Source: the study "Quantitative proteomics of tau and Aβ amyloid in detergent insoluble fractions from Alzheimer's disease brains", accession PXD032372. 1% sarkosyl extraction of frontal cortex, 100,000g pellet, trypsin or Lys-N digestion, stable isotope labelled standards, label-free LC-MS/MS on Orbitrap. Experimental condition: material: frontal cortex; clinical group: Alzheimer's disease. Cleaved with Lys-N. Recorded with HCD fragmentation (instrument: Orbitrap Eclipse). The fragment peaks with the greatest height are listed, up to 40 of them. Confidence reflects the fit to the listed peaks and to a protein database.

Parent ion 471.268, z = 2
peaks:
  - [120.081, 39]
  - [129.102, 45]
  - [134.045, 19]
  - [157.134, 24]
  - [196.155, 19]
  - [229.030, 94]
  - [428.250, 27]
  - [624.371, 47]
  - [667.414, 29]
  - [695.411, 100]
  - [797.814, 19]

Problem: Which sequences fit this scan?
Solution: KEGLPVALD (prob. 0.99)

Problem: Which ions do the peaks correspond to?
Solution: [(134.045, "y1"), (428.250, "b4"), (624.371, "b6"), (667.414, "a7"), (695.411, "b7")]

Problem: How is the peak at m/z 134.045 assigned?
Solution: m/z 134.045, ion y1, the last residue (D), charge 1+.